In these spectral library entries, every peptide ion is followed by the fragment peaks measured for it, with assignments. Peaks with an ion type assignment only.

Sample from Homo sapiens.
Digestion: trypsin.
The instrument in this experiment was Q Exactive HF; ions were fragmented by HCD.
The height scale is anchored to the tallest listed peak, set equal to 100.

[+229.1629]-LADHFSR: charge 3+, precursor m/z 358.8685
110.072 100 imm. H
112.087 4 imm. R-NH3
120.081 27 imm. F
157.108 2 y1-H2O
158.093 12 y1-NH3
175.119 27 y1
207.113 6 int. FS-CO
230.170 27 intact tag
235.108 3 int. FS
244.141 2 y2-H2O
245.125 12 y2-NH3
253.093 3 int. DH
257.140 3 int. HF-CO
262.151 21 y2
273.643 5 y4 2+
285.135 4 int. HF
315.259 11 a1
322.151 1 y5-H2O 2+
324.130 2 int. ADH
333.693 2 b4 2+
343.254 22 b1
386.297 4 a2
391.209 6 y3-H2O
392.193 4 y3-NH3
409.219 33 y3
414.291 17 b2
529.253 1 y4-NH3
529.318 45 b3
546.279 6 y4
648.366 2 b4-H2O
661.306 1 y5
714.333 2 y6-H2O
732.342 1 y6
Chance of being right: 0.99

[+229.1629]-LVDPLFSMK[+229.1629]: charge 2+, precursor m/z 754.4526
120.081 21 imm. F
183.149 10 int. PL-CO
211.144 9 int. PL
230.170 100 intact tag
315.259 26 a1
343.254 42 b1
376.276 28 y1
414.328 6 a2
442.323 16 b2
445.245 3 int. PLFS
507.316 11 y2
557.350 64 b3
594.349 19 y3
654.404 4 b4
739.491 4 a5
741.417 15 y4
767.487 7 b5
854.501 4 y5
914.554 4 b6
951.554 41 y6
1066.582 4 y7
Chance of being right: 0.99

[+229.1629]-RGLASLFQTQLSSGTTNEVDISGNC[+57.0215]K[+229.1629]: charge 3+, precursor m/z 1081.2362
120.081 29 imm. F
201.123 9 int. SL
216.098 15 int. TN
230.114 15 int. QT
230.170 72 intact tag
244.093 12 int. NE
276.134 7 int. FQ
376.276 38 y1
386.271 12 b1
414.268 8 b6 2+
487.802 18 b7 2+
528.382 8 a3
536.307 32 y2
551.832 39 b8 2+
593.351 25 b9-H2O 2+
602.355 20 b9 2+
627.413 8 b4
650.349 17 y3
657.380 17 b10-H2O 2+
657.881 20 b10-H2O 2+ isotope
666.385 39 b10 2+
697.417 11 b5-NH3
707.371 57 y4
714.447 9 b5
722.926 14 b11 2+
766.442 8 b12 2+
766.945 12 b12 2+ isotope
794.403 100 y5
799.535 23 a6
810.503 13 b6-NH3
827.530 21 b6
907.487 40 y6
946.603 19 a7
957.570 9 b7-NH3
974.599 24 b7
1022.513 46 y7
1074.662 15 a8
1102.658 15 b8
1103.658 15 b8 isotope
1121.581 15 y8
1175.710 10 a9
1176.712 12 a9 isotope
1185.690 8 b9-H2O
1203.705 8 b9
1204.707 9 b9 isotope
1303.771 11 a10
1331.764 10 b10
1332.767 13 b10 isotope
Chance of being right: 0.99

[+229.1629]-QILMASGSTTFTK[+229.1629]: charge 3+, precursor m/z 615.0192
120.081 33 imm. F
141.066 4 int. AS-H2O
145.061 8 int. SG
159.077 3 int. AS
221.129 12 int. TF-CO
230.170 49 intact tag
249.123 4 int. TF
330.234 6 a1
358.229 34 b1
376.276 52 y1
443.318 9 a2
471.313 62 b2
477.323 72 y2
556.402 6 a3
584.397 100 b3
606.383 5 y3-H2O
624.392 40 y3
687.443 4 a4
715.438 70 b4
725.440 16 y4
786.474 31 b5
826.487 3 y5
855.495 4 b6-H2O
873.507 11 b6
912.518 6 b7-H2O
930.529 8 b7
989.565 3 a8
999.547 4 b8-H2O
1017.561 3 b8
Chance of being right: 0.99